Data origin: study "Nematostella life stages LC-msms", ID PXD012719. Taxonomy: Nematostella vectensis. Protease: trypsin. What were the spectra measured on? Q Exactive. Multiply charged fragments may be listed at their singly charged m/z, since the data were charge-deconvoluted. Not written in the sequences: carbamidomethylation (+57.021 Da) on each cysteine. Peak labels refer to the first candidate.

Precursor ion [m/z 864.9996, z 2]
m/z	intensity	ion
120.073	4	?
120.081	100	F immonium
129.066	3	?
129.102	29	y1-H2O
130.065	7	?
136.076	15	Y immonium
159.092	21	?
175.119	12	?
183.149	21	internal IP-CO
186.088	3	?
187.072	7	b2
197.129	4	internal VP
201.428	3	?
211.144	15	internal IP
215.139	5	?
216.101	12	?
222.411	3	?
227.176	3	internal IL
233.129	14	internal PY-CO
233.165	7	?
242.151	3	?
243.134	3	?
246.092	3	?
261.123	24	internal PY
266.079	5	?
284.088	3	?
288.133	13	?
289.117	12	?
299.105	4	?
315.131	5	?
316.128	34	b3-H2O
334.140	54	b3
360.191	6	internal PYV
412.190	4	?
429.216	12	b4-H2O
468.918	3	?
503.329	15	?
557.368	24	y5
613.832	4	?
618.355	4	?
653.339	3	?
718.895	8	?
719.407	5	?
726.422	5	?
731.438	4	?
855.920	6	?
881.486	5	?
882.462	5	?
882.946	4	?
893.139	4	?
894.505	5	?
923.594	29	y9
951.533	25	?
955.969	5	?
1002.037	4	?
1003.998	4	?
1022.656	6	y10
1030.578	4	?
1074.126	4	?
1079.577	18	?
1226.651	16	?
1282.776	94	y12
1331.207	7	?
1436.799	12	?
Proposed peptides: {"DAFIPYVGPIVPSILK": "90%"}
Modified residues: none
Precursor mass error: -0.9 ppm
Backbone bonds with an ion: 6 of 15
Protein's organism: Nematostella vectensis
Precursor neutral mass: 1727.985 Da
Order not fixed by the main ion series: D1-A2, P5-Y6, G8-V11, P12-K16